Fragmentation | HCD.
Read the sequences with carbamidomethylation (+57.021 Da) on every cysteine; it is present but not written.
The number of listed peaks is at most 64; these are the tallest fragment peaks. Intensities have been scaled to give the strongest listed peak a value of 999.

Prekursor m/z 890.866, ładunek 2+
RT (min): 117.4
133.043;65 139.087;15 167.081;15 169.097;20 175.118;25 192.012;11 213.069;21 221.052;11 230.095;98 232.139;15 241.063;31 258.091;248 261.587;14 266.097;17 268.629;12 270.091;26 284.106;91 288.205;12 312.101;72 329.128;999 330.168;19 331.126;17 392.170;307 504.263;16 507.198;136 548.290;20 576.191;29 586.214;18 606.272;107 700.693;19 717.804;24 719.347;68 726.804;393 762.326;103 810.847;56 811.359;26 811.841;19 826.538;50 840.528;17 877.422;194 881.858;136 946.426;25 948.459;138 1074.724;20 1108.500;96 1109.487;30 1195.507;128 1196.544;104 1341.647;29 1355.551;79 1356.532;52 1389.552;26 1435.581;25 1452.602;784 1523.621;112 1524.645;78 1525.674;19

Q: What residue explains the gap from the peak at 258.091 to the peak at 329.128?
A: Subtraction gives 71.037, which matches the residue mass of alanine (A) (71.037).

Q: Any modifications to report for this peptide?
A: No.

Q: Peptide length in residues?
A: Peptide length = 16 residues.

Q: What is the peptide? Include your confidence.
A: CPAPCSCAGTLVDCGR
ID confidence: confident, 99%

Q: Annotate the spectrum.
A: a1 = 133.04; internal-PA = 169.10; y1 = 175.12; a2 = 230.10; y2 = 232.14; b2 = 258.09; b3 = 329.13; y3 = 392.17; y4 = 507.20; internal-PCSCA = 576.19; b5 = 586.21; y5 = 606.27; y13-H2O++ = 717.80; y6 = 719.35; y13++ = 726.80; y14++ = 762.33; y15++ = 810.85; y8 = 877.42; prec-H2O++ = 881.86; y9 = 948.46; y10 = 1108.50; y11 = 1195.51; y12 = 1355.55; b13 = 1389.55; y13-NH3 = 1435.58; y13 = 1452.60; y14 = 1523.62

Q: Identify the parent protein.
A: Platelet glycoprotein Ib beta chain (GP1BB, P13224), residues 26 to 41.

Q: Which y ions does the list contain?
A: y1, y2, y3, y4, y5, y6, y8, y9, y10, y11, y12, y13, y14 and y15.